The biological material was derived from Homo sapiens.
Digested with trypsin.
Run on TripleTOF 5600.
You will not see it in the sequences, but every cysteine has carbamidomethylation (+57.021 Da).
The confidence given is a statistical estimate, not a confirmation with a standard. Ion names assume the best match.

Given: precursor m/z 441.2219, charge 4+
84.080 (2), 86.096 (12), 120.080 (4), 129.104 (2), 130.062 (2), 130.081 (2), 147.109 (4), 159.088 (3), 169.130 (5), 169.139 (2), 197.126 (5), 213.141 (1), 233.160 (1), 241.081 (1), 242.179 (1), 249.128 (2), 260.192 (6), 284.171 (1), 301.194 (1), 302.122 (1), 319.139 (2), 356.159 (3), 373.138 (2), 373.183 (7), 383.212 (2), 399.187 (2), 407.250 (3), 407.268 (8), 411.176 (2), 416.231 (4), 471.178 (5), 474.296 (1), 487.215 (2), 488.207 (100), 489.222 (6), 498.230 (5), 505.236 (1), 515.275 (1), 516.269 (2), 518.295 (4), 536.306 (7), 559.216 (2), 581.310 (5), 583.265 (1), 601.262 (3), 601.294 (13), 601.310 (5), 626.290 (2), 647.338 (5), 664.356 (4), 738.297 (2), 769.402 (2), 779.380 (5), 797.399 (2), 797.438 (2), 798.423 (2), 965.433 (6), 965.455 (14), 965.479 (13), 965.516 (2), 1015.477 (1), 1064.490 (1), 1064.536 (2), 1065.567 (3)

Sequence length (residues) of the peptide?
14 residues in total.

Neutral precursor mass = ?
Neutral mass: 1760.858 Da; formula: (m/z − 1.00728) × 4.

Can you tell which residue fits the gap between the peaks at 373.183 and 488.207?
Taking the difference yields 115.024, in agreement with aspartate (D), residue mass 115.027.

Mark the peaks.
  488.207 b_4
  601.294 b_5
  965.479 y_7
  86.096 immonium L/I
  407.268 y_3
  373.183 b_3
  536.306 y_4
  260.192 y_2
  581.310 y_9(2+)
  197.126 internal-PV
  779.380 y_6
  498.230 internal-PVWD
  471.178 b_4-NH3
  647.338 y_5-NH3
  518.295 y_4-H2O
  120.080 immonium F
  664.356 y_5
  356.159 b_3-NH3
  626.290 internal-PVWDQ
  1064.536 y_8
  559.216 internal-WDQE
  84.080 immonium K-NH3

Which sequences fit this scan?
  RTDDIPVWDQEFLK, probability 0.99